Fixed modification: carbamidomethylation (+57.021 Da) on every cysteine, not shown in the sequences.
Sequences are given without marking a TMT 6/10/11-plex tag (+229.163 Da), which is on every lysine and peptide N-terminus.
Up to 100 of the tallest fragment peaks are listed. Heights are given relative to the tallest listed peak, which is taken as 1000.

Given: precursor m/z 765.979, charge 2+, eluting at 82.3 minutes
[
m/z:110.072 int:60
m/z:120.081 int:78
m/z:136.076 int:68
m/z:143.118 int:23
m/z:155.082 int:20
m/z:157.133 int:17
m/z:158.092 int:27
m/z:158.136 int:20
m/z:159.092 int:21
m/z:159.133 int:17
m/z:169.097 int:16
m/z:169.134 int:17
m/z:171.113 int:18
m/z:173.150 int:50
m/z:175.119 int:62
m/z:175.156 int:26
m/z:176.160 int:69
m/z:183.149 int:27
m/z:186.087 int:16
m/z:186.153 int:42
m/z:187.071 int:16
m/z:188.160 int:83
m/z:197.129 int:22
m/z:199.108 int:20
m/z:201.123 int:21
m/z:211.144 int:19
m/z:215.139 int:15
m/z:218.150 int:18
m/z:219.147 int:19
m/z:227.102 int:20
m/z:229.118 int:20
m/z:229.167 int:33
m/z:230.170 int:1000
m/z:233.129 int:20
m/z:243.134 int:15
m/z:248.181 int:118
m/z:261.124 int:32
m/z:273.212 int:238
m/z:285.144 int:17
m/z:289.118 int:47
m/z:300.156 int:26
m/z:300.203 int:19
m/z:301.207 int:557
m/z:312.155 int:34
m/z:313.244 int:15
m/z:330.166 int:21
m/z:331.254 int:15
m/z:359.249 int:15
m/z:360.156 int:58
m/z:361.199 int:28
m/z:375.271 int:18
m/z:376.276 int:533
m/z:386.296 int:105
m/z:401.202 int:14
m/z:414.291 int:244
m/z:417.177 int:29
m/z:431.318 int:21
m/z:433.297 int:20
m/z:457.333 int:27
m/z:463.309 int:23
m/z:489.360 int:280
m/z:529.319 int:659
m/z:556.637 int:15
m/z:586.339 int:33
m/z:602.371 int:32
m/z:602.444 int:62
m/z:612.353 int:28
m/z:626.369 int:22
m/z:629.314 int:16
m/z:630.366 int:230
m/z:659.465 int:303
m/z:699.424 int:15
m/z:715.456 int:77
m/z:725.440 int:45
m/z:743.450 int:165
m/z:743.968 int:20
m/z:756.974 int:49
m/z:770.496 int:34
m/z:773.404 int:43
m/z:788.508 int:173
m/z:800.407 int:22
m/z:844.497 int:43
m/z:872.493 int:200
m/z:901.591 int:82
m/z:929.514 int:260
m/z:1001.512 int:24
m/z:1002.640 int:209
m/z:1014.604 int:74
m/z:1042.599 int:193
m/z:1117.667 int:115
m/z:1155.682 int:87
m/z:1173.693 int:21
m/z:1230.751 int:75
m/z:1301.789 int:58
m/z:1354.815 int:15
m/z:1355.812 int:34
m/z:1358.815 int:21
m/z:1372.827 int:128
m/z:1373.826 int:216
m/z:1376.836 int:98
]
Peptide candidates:
  AIDTLEGLLK (99%)
Modifications: only the fixed ones
Share of listed intensity explained: 75%
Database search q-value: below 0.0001
Precursor neutral mass: 1529.943 Da
Residues whose order the peaks leave open: none
Fragment matches:
143.118 → internal GL-CO
171.113 → internal GL
187.071 → internal EG
197.129 → internal TL-H2O
201.123 → internal ID-CO
215.139 → internal TL
229.118 → internal ID
230.170 → whole tag
243.134 → internal LE
273.212 → a1
300.156 → internal LEG
301.207 → b1
312.155 → internal IDT-H2O
330.166 → internal IDT
359.249 → y1-NH3
376.276 → y1
386.296 → a2
401.202 → internal TLEG
414.291 → b2
489.360 → y2
529.319 → b3
602.371 → a4
602.444 → y3
612.353 → b4-H2O
630.366 → b4
659.465 → y4
715.456 → a5
725.440 → b5-H2O
743.450 → b5
756.974 → precursor-H2O²⁺
770.496 → y5-H2O
788.508 → y5
844.497 → a6
872.493 → b6
901.591 → y6
929.514 → b7
1002.640 → y7
1014.604 → a8
1042.599 → b8
1117.667 → y8
1155.682 → b9
1230.751 → y9

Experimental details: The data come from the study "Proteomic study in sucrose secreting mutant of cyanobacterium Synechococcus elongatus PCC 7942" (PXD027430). Sample origin: Synechococcus elongatus PCC 7942 = FACHB-805. The sample: strain: PCC 7942. Digestion: trypsin. MS instrument: Q Exactive HF.